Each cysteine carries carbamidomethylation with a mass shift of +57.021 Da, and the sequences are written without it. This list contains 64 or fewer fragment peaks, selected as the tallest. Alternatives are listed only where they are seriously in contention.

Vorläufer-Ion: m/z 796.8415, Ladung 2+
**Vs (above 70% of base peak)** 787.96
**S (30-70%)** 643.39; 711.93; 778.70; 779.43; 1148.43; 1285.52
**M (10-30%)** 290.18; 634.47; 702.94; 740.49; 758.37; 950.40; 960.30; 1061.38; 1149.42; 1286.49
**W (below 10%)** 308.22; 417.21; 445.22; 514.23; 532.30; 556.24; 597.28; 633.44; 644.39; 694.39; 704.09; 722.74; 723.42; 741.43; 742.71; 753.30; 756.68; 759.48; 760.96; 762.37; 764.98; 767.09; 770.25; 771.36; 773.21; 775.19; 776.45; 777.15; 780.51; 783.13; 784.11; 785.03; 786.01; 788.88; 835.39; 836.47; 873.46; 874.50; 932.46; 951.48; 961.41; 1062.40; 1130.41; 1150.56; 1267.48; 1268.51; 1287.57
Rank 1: IGHHSTSDDSSMYR
Match probability: 99%
Calculated mass: 1591.6685 Da | Intensity explained: 72% | Bonds covered: 10 of 13 | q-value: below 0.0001 | Precursor neutral mass: 1591.668 Da
Fragment ions:
b3-18 290.18
b3 308.22
a4 417.21
b4 445.22
b5-18 514.23
b5 532.30
y4 556.24
b6 633.44
y11-18^2 634.47
y5 or y11^2 643.39
y12-18^2 702.94
y12^2 711.93
y13^2 740.49
y6 758.37
y6 isotope 759.48
p-18^2 787.96
b8 835.39
b8 isotope 836.47
y7 873.46
b9-18 932.46
b9 950.40
b9 isotope 951.48
y8 960.30
y8 isotope 961.41
y9 1061.38
y9 isotope 1062.40
y10-18 1130.41
y10 1148.43
y10 isotope 1149.42
y11-18 1267.48
y11 1285.52
y11 isotope 1286.49

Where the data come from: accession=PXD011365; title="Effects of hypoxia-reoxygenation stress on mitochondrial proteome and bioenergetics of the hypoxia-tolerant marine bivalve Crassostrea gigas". The sample was taken from Magallana gigas. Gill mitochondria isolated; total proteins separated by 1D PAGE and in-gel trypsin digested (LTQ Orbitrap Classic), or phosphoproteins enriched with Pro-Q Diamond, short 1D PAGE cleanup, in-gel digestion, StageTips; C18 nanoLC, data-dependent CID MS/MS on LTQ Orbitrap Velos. Sample details: material: gill mitochondria; extract: phosphoprotein-enriched mitochondrial proteins. Proteolysis: trypsin. Fragment m/z values are accurate only to about 0.5.